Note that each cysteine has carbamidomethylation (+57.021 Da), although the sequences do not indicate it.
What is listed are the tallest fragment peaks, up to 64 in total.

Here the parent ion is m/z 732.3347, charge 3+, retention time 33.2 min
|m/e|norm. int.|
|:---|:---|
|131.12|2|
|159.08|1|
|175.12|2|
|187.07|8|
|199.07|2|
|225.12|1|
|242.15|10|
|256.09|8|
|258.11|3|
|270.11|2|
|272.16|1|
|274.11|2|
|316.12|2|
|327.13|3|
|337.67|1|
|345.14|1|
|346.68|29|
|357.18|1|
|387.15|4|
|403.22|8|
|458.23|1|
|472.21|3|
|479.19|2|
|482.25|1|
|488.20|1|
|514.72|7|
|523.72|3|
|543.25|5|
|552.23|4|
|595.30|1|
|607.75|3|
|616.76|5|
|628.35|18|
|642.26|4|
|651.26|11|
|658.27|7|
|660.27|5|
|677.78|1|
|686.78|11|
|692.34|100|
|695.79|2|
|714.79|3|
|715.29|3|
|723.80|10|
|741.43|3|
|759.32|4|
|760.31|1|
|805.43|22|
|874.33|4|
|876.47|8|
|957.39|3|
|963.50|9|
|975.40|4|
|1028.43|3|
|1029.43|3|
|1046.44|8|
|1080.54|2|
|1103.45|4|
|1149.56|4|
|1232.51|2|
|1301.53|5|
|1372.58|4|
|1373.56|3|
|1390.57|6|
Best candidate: LQDDADTDTAGESALPTM[+15.9949]TAR
ID confidence: 0.99
Alternative assignments: none found
Modified residues: oxidation on M18
Molecular formula: C87H143N25O39S
Monoisotopic mass: 2193.9696 Da
Intensity explained: 73%
Bond coverage: 15 of 20
Labelled peaks: {"internal SA": 159.08, "y1": 175.12, "internal DA": 187.07, "b2-NH3": 225.12, "b2": 242.15, "internal GES-H2O": 256.09, "internal AGE": 258.11, "internal SAL": 272.16, "internal GES": 274.11, "y6-H2O++": 337.67, "internal DTAG": 345.14, "y6++": 346.68, "b3": 357.18, "y7++": 403.22, "b4": 472.21, "y9++": 482.25, "b5": 543.25, "y5": 595.30, "y6-CH4SO": 628.35, "b6": 658.27, "y6": 692.34, "y7-CH4SO": 741.43, "b7": 759.32, "y7": 805.43, "y8": 876.47, "b9-H2O": 957.39, "y9": 963.50, "b9": 975.40, "b10-H2O": 1028.43, "b10-H2O 13C": 1029.43, "b10": 1046.44, "b11": 1103.45, "y11": 1149.56, "b12": 1232.51, "b13-H2O": 1301.53, "b14": 1390.57}

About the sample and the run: This sample is of Homo sapiens origin. The digestion used trypsin. How were the ions fragmented? By HCD.